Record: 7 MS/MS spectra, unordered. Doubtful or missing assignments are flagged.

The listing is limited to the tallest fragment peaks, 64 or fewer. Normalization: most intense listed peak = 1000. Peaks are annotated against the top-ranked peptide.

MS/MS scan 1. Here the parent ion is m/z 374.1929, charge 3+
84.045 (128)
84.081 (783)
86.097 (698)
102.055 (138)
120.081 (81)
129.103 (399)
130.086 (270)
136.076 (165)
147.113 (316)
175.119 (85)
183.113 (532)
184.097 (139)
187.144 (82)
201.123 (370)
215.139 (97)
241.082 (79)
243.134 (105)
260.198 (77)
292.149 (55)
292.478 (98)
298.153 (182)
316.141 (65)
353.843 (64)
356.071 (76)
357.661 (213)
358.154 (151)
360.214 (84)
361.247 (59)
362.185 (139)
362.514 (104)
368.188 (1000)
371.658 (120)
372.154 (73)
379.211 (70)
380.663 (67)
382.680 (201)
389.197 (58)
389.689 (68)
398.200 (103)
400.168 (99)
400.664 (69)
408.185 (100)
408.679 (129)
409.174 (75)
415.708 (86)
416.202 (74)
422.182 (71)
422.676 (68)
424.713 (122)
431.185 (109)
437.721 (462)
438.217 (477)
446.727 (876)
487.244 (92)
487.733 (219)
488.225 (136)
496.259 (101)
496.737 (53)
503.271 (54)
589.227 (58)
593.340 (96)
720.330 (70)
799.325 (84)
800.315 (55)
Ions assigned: 147.113 [y_1], 260.198 [y_2], 361.247 [y_3], 398.200 [y_7^2], 446.727 [y_8^2], 496.259 [y_9^2], 593.340 [b_6], 129.103 [y_1-H2O], 130.086 [y_1-NH3], 389.197 [y_7-H2O^2], 389.689 [y_7-NH3^2], 437.721 [y_8-H2O^2], 438.217 [y_8-NH3^2], 102.055 [a_1], 201.123 [a_2], 368.188 [parent-H2O^3], 187.144 [internal TL-CO], 215.139 [internal TL], 84.045 [imm(E-H2O)], 84.081 [imm(K-NH3)], 86.097 [imm(L/I)]
Peptide matches:
1. EVPAVPETLK with a potassium ion in place of a proton (+37.956 Da) (unlocalised): 0.80
2. VELEC(cam)ETIK: 0.10
Another sequence also explains some of the peaks.

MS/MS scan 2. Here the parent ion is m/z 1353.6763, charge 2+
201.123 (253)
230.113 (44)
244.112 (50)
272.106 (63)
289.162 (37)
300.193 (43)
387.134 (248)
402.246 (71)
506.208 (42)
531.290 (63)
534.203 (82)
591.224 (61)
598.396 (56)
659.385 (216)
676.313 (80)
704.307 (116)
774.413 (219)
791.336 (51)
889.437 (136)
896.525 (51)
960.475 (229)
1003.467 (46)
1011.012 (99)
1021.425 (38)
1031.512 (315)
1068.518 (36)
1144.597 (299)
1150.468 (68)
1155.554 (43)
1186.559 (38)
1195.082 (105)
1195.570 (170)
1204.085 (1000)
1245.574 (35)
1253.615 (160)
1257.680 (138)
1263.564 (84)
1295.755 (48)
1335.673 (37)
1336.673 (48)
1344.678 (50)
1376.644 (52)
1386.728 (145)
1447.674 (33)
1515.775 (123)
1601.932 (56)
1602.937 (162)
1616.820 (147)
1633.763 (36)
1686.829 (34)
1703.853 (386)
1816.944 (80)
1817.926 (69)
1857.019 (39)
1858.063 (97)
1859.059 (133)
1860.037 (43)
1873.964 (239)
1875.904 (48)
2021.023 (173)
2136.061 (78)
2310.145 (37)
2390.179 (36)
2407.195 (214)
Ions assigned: 289.162 [y_2], 402.246 [y_3], 531.290 [y_4], 659.385 [y_5], 774.413 [y_6], 889.437 [y_7], 960.475 [y_8], 1031.512 [y_9], 1144.597 [y_10], 1257.680 [y_11], 1386.728 [y_12], 1515.775 [y_13], 1616.820 [y_14], 1703.853 [y_15], 1816.944 [y_16], 1873.964 [y_17], 2021.023 [y_18], 1011.012 [y_18^2], 2136.061 [y_19], 1068.518 [y_19^2], 1155.554 [y_20^2], 1204.085 [y_21^2], 1253.615 [y_22^2], 201.123 [b_2], 300.193 [b_3], 1817.926 [b_17], 1686.829 [y_15-NH3], 1195.082 [y_21-H2O^2], 1195.570 [y_21-NH3^2], 1344.678 [parent-H2O^2], 244.112 [internal PC(pam)-CO], 272.106 [internal PC(pam)], 387.134 [internal PC(pam)D], 534.203 [internal PC(pam)DF], 591.224 [internal PC(pam)DFG], 704.307 [internal PC(pam)DFGL]
Peptide matches:
1. TVVPC(pam)DFGLSTEEILAADDKELNR: 0.90

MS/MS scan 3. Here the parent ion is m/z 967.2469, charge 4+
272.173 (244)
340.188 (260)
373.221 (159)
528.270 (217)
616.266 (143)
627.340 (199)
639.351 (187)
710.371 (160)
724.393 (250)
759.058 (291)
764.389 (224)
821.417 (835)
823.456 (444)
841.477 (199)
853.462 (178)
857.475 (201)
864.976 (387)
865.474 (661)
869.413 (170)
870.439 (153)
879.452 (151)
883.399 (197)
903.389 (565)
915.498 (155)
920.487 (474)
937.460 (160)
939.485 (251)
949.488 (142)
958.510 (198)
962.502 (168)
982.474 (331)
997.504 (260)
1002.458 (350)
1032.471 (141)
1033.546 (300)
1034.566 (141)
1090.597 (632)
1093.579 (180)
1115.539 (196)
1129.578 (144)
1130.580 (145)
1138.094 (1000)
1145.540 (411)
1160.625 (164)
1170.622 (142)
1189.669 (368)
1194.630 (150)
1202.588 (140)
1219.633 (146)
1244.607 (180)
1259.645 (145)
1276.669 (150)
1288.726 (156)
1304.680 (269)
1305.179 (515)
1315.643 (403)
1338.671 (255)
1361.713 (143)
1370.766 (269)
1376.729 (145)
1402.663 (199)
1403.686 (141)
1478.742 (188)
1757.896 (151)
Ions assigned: 903.389 [y_7], 1002.458 [y_8], 1115.539 [y_9], 1244.607 [y_10], 1402.663 [y_12], 1757.896 [y_15], 879.452 [y_15^2], 997.504 [y_17^2], 1138.094 [y_20^2], 759.058 [y_20^3], 1194.630 [y_21^2], 1304.680 [y_23^2], 1033.546 [y_27^3], 340.188 [b_3], 883.399 [b_8], 982.474 [b_9], 1145.540 [b_10], 1315.643 [b_12], 870.439 [y_15-H2O^2], 1129.578 [y_20-NH3^2], 1305.179 [y_23^2 M+1]
Peptide matches:
1. IPELGEEDVYIGYLPLAHVLELSAELVC(cam)LSHGC(cam)R(me): 0.25

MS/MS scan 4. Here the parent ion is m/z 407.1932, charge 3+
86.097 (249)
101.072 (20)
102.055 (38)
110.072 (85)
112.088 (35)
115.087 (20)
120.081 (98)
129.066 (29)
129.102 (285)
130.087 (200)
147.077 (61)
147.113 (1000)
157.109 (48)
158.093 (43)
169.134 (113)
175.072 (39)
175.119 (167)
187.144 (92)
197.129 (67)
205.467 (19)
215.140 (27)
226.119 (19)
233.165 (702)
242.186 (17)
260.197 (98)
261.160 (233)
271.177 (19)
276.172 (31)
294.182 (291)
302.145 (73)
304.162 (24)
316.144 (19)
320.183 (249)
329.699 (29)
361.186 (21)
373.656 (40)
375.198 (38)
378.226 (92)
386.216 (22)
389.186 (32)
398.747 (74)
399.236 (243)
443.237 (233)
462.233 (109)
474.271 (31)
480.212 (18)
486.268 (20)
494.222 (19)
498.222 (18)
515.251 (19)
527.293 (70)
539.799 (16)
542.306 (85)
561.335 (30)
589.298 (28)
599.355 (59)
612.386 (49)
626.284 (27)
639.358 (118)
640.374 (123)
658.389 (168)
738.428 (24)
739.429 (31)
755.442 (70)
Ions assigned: 175.119 [y_1], 304.162 [y_2], 361.186 [y_3], 474.271 [y_4], 589.298 [y_5], 494.222 [b_3], 316.144 [b_4^2], 373.656 [b_5^2], 157.109 [y_1-H2O], 158.093 [y_1-NH3], 86.097 [imm(L/I)], 102.055 [imm(E)], 110.072 [imm(H)], 112.088 [imm(R-NH3)]
Peptide matches:
1. RYC(pam)HDLGER: 0.40

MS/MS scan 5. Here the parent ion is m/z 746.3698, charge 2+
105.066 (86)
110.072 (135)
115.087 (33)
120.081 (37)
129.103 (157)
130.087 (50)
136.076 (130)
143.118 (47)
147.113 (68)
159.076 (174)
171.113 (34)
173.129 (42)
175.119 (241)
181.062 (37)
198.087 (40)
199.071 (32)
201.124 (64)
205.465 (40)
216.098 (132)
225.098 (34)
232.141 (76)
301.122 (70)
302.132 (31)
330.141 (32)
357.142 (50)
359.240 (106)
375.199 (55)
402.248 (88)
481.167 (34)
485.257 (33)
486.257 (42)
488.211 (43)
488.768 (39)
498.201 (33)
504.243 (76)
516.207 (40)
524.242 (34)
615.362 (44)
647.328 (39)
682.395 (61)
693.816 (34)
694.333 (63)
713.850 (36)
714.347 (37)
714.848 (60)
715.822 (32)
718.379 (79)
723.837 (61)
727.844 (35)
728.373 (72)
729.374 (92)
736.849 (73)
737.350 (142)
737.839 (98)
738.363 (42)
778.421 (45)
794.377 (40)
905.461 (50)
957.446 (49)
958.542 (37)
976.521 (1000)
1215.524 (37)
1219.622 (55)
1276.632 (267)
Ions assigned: 175.119 [y_1], 232.141 [y_2], 402.248 [y_4], 615.362 [y_6], 778.421 [y_7], 976.521 [y_9], 488.768 [y_9^2], 1219.622 [y_11], 1276.632 [y_12], 216.098 [b_2], 330.141 [b_4], 516.207 [b_5], 694.333 [y_13-NH3^2], 198.087 [b_2-H2O], 199.071 [b_2-NH3], 498.201 [b_5-H2O], 488.211 [a_5], 737.350 [parent-H2O^2], 737.839 [parent-NH3^2], 143.118 [internal VA-CO], 171.113 [internal VA], 136.076 [imm(Y)]
Peptide matches:
1. SQGGE(cam)PTYNVAVGR: 0.90

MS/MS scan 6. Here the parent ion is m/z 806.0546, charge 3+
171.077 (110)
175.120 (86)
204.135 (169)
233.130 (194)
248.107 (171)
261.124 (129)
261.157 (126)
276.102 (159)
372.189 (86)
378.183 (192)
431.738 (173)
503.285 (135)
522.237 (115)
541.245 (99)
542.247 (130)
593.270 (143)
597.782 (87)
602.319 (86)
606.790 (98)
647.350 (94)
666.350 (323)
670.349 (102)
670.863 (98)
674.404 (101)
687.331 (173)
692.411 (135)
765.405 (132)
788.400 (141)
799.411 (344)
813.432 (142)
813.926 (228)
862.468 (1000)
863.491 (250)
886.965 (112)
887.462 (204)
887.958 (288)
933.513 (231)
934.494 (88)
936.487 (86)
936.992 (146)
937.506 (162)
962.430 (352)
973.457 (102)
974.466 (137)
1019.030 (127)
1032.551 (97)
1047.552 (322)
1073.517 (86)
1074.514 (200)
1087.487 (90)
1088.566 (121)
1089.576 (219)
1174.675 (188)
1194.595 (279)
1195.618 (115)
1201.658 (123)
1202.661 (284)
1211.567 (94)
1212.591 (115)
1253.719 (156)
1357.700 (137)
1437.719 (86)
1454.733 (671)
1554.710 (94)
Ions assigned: 261.157 [y_2], 503.285 [y_4], 666.350 [y_5], 765.405 [y_6], 862.468 [y_7], 431.738 [y_7^2], 933.513 [y_8], 1047.552 [y_9], 1357.700 [y_11], 1454.733 [y_12], 276.102 [b_2], 962.430 [b_8], 1554.710 [b_13], 372.189 [y_3-H2O], 670.349 [y_11-H2O^2], 1437.719 [y_12-NH3], 248.107 [a_2], 233.130 [internal PY-CO], 261.124 [internal PY], 522.237 [internal PYFN], 602.319 [internal PVYLE]
Peptide matches:
1. C(pam)TTDENKVPYFNAPVYLENK: 0.70

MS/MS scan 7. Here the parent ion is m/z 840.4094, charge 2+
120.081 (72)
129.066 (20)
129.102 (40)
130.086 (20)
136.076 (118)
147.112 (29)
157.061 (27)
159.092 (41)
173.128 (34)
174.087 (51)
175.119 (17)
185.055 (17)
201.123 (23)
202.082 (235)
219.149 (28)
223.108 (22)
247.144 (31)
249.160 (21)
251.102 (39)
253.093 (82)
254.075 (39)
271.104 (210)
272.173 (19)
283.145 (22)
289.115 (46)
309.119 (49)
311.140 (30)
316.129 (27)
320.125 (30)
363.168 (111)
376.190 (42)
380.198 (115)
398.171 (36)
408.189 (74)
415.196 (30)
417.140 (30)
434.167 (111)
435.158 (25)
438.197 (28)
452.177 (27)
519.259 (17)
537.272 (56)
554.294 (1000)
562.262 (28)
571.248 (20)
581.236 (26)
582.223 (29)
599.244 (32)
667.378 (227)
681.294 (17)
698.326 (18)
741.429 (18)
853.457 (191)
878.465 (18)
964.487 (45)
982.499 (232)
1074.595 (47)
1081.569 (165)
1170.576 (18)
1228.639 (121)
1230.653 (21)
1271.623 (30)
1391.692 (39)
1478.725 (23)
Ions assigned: 147.112 [y_1], 554.294 [y_5], 667.378 [y_6], 853.457 [y_7], 982.499 [y_8], 1081.569 [y_9], 1228.639 [y_10], 1391.692 [y_11], 1478.725 [y_12], 202.082 [b_2], 289.115 [b_3], 452.177 [b_4], 599.244 [b_5], 129.102 [y_1-H2O], 130.086 [y_1-NH3], 537.272 [y_5-NH3], 964.487 [y_8-H2O], 185.055 [b_2-NH3], 271.104 [b_3-H2O], 434.167 [b_4-H2O], 435.158 [b_4-NH3], 581.236 [b_5-H2O], 582.223 [b_5-NH3], 681.294 [b_6-NH3], 174.087 [a_2], 571.248 [a_5], 219.149 [internal FV-CO], 223.108 [internal SY-CO], 247.144 [internal FV], 251.102 [internal SY], 283.145 [internal YF-CO], 309.119 [internal PNN(-nh3)], 311.140 [internal YF], 316.129 [internal EW], 376.190 [internal FVE], 398.171 [internal SYF], 408.189 [internal PNN(-nh3)V], 415.196 [internal VEW], 562.262 [internal FVEW], 120.081 [imm(F)], 136.076 [imm(Y)], 159.092 [imm(W)]
Peptide matches:
1. NSSYFVEWIPNN(-nh3)VK: 0.35
2. NSSYFVEWIPN(-nh3)NVK: 0.35
The site of the modification is ambiguous.

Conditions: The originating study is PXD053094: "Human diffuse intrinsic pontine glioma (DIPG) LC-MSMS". Species of origin: Homo sapiens. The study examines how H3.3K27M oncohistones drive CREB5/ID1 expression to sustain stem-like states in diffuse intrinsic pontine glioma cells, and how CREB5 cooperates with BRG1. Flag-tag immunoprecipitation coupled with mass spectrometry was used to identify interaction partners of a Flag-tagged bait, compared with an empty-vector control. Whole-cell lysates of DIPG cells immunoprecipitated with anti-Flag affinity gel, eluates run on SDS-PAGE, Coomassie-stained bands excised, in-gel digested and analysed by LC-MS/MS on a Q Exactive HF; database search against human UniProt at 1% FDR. Conditions of this sample: material: anti-Flag immunoprecipitate from whole-cell lysate; extract: Flag affinity pull-down, SDS-PAGE gel bands. The digestion used trypsin. Run on Q Exactive HF, fragmented with HCD.